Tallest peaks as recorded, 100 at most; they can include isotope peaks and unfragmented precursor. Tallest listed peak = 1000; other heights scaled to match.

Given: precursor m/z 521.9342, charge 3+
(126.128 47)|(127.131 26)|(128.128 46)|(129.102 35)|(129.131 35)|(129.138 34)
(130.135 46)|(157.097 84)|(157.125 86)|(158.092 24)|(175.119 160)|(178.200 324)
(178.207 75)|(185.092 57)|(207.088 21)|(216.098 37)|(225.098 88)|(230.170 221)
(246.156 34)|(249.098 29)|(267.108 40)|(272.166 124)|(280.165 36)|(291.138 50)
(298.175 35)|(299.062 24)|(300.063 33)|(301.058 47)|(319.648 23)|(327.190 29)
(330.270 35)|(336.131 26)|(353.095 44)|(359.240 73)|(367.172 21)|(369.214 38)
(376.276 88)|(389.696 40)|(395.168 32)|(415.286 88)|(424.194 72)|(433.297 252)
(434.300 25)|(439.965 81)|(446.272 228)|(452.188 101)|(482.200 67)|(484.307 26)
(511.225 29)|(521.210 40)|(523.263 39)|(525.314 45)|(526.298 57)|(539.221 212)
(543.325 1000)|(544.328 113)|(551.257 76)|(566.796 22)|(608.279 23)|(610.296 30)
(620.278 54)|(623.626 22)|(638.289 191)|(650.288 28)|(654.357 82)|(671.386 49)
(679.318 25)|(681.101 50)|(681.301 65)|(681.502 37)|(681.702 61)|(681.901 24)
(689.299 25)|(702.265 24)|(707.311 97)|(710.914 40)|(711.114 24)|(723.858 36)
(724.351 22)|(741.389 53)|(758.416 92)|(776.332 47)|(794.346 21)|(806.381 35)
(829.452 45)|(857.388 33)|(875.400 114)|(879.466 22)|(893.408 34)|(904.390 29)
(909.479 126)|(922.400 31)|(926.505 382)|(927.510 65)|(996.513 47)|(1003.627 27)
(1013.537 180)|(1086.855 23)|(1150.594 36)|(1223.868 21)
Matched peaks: {"543.325": "y5", "926.505": "y9", "446.272": "y4", "638.289": "b7", "1013.537": "y10", "175.119": "y1", "909.479": "y9-NH3", "272.166": "y5 2+", "875.400": "b10-H2O", "544.328": "y5 isotope", "758.416": "y7", "225.098": "internal-HS", "157.097": "b2", "654.357": "y6-NH3", "551.257": "b6", "359.240": "y3", "927.510": "y9 isotope", "185.092": "internal-SP", "526.298": "y5-NH3", "620.278": "b7-H2O", "741.389": "y7-NH3", "671.386": "y6", "996.513": "y10-NH3", "126.128": "reporter", "130.135": "reporter", "128.128": "reporter", "829.452": "y8", "525.314": "y5-H2O", "267.108": "internal-EH", "523.263": "a6", "369.214": "internal-PSLA", "216.098": "internal-SQ", "280.165": "internal-PSL-H2O", "723.858": "y15-H2O 2+", "1150.594": "y11", "129.131": "reporter", "298.175": "internal-PSL", "806.381": "b9", "129.138": "reporter", "246.156": "y2", "893.408": "b10", "395.168": "internal-GAEH", "610.296": "a7", "327.190": "y6-H2O 2+", "249.098": "internal-EH-H2O", "127.131": "reporter", "158.092": "y1-NH3", "319.648": "b7 2+", "566.796": "y11-H2O 2+", "724.351": "y15-NH3 2+", "207.088": "internal-HS-H2O"}
Top candidate: VGGAEHSPASQPSLAR
Match probability: 99%
Modified residues: none
Precursor error: +0.4 ppm
Share of listed intensity explained: 60%
Neutral mass: 1562.781 Da
Order taken from the database: V1-G2, G3-E5

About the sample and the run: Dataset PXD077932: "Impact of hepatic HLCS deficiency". Taxonomy: Mus musculus. Experimental condition: run type: fraction series; material: liver; genotype: Hlcs floxed; time: 24 h fasted; tmt mix: eGFP-injected control and iCre-injected Hlcs liver knockout; fraction: 22. Protease used: trypsin. Instrument: Orbitrap Fusion Lumos (fragmentation by HCD).